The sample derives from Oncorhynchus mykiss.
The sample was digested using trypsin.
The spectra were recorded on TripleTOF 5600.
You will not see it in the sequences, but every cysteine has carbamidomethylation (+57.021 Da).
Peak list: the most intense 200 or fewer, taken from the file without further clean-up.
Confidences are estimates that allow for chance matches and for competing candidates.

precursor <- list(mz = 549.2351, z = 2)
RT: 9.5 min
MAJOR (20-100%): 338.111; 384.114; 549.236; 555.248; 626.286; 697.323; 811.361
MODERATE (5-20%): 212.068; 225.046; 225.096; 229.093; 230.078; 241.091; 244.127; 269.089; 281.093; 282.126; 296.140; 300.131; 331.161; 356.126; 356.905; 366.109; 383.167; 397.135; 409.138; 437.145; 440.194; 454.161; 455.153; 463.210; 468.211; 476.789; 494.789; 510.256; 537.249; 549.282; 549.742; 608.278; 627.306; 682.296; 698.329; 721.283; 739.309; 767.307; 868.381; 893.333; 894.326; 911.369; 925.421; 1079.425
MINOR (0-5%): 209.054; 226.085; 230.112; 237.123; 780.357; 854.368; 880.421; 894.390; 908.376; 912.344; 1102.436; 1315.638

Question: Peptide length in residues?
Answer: Peptide length = 13 residues.

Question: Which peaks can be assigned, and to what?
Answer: 626.286 [y7], 697.323 [y8], 555.248 [y6], 549.236 [precursor++], 811.361 [y9], 384.114 [b5-NH3], 455.153 [b6-NH3], 911.369 [b11], 468.211 [y5], 383.167 [ASHS internal], 925.421 [y11], 894.326 [b11-NH3], 463.210 [y11++], 225.096 [SH internal], 537.249 [y6-H2O], 331.161 [y4], 767.307 [b9], 868.381 [y10], 300.131 [GGNA internal], 608.278 [y7-H2O], 739.309 [a9], 698.329 [y8 13C], 454.161 [b6-H2O], 212.068 [b3-H2O], 549.742 [precursor++ 13C], 229.093 [GGN internal], 269.089 [b4-H2O], 230.078 [b3], 244.127 [y3], 893.333 [b11-H2O], 908.376 [y11-NH3], 230.112 [AAS internal]

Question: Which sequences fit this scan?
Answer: GDGGNAASHSGPA
Confidence in the match: near certain

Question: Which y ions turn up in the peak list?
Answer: y3, y4, y5, y6, y7, y8, y9, y10 and y11.

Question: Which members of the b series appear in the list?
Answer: b3, b9 and b11.

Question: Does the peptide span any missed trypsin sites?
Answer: Zero.

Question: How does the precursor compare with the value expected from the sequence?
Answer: Taking 549.2340 as the calculated m/z, the error equals +2.1 ppm.